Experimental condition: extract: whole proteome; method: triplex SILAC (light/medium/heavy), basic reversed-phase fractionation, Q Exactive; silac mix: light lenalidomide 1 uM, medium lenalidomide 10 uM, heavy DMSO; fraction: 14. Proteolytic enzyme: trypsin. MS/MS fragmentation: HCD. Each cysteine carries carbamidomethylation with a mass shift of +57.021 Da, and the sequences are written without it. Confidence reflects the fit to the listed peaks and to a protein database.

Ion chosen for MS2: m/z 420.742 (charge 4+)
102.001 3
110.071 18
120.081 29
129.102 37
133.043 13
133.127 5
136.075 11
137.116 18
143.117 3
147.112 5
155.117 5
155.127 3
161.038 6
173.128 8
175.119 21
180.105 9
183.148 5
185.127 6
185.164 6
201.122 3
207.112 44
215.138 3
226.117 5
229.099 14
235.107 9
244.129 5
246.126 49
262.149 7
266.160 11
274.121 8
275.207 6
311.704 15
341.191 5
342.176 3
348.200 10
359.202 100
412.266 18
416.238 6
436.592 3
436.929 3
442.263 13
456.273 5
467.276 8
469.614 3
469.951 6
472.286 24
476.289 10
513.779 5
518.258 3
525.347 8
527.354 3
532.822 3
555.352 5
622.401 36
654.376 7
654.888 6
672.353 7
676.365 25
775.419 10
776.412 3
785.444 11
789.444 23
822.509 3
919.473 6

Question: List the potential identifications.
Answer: CLVDKLESLPLHKK - 0.99

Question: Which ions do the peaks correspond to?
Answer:
ion	m/z
Imm-H	110.07
y_1-H2O	129.10
a_1	133.04
y_1	147.11
a_2	246.13
b_2	274.12
y_2	275.21
y_5 2+	311.70
internal PLH	348.20
y_3	412.27
p-H2O 4+	416.24
y_11 3+	436.59
y_11 3+ iso1	436.93
y_8-H2O 2+	467.28
y_12 3+	469.61
y_8 2+	476.29
y_4	525.35
y_9 2+	532.82
y_5	622.40
y_11 2+	654.38
y_7	822.51

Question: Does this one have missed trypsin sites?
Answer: Yes, 2; the enzyme did not cut after K5 and K13.